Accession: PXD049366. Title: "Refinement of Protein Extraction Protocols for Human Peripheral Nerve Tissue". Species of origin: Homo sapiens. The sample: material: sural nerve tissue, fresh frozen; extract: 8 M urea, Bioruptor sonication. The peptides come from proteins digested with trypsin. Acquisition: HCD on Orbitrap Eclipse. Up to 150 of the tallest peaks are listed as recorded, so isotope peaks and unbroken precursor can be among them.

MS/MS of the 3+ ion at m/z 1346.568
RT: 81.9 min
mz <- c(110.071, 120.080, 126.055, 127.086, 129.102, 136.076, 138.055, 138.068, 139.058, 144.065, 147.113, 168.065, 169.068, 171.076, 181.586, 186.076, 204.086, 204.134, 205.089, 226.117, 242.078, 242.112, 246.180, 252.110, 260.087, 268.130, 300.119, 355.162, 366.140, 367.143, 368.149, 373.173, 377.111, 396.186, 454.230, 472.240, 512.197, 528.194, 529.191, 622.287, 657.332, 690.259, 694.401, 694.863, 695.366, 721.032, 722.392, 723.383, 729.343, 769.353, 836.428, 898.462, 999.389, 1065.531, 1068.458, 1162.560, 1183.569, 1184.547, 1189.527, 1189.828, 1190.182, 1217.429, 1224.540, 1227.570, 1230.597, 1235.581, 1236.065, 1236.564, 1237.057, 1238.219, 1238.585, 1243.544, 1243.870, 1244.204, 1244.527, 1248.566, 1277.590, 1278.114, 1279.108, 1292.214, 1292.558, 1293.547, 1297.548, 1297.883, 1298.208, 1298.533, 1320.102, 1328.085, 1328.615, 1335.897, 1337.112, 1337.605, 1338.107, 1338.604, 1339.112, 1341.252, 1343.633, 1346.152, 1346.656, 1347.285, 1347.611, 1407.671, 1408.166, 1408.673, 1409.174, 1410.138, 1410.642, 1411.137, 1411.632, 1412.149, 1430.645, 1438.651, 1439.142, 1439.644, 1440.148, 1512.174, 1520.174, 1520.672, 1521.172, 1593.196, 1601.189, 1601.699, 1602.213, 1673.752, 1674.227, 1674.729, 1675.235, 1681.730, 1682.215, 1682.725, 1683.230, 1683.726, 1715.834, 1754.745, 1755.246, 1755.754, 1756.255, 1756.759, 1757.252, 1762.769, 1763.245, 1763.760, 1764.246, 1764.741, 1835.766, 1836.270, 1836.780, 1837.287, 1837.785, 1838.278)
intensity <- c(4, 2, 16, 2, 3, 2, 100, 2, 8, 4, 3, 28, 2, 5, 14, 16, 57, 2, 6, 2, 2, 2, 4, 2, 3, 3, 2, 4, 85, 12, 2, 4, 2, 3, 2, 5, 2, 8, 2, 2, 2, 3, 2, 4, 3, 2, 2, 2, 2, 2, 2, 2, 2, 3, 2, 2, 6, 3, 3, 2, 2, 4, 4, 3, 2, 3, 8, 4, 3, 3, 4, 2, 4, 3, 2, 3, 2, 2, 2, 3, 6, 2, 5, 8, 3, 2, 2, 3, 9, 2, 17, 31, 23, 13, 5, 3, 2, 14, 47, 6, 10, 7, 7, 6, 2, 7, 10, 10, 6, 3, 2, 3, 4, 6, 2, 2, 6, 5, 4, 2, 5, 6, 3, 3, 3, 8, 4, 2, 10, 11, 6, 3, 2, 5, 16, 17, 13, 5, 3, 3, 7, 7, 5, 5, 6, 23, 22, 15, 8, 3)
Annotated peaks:
m/z 110.07: H immonium
m/z 120.08: F immonium
m/z 129.10: y1-18
m/z 136.08: Y immonium
m/z 138.06: HexNAc fragment oxonium
m/z 139.06: HexNAc fragment oxonium+i
m/z 144.07: HexNAc fragment oxonium
m/z 147.11: y1
m/z 168.07: HexNAc-2H2O oxonium
m/z 169.07: HexNAc-2H2O oxonium+i
m/z 186.08: HexNAc-H2O oxonium
m/z 204.09: HexNAc oxonium
m/z 205.09: HexNAc oxonium+i
m/z 242.08: b3-18
m/z 246.18: y2
m/z 252.11: int HN
m/z 260.09: b3
m/z 355.16: b4-18
m/z 366.14: HexHexNAc oxonium
m/z 367.14: HexHexNAc oxonium+i
m/z 368.15: HexHexNAc oxonium+2i
m/z 373.17: b4
m/z 377.11: int TC(+57.02)D
m/z 454.23: b5-18
m/z 472.24: b5
m/z 512.20: HexHexNAcFuc oxonium
m/z 528.19: Hex2HexNAc oxonium
m/z 622.29: y5
m/z 722.39: b7
m/z 769.35: y6
m/z 836.43: b8
m/z 1235.58: Y0(2+)
m/z 1243.54: y11
m/z 1337.11: Y1(2+)
m/z 1337.61: Y1(2+)+i
m/z 1338.11: Y1(2+)+2i
m/z 1338.60: Y1(2+)+3i
m/z 1410.14: Y1+Fuc(2+)
m/z 1410.64: Y1+Fuc(2+)+i
m/z 1411.14: Y1+Fuc(2+)+2i
m/z 1411.63: Y1+Fuc(2+)+3i
m/z 1438.65: Y2(2+)
m/z 1439.14: Y2(2+)+i
m/z 1439.64: Y2(2+)+2i
m/z 1440.15: Y2(2+)+3i
m/z 1681.73: Y5(2+)
Proposed peptides:
1. DGSIVIHNLDYSDN(+1565.56)GTFTC(+57.02)DVK picked at isotope +2 (strong)
PTMs: an N-glycan of composition HexNAc3Hex5Fuc1 on N14 and carbamidomethylation on C19; Formula: C165H259N31O83S; Calculated monoisotopic mass: 4034.6720 Da; Matched intensity: 48%; Backbone bonds with an ion: 10 of 21; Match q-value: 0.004; Organism: Homo sapiens; Residues whose order the peaks leave open: D1-S3, I6-H7, L9-Y11, S12-T16, T18-D20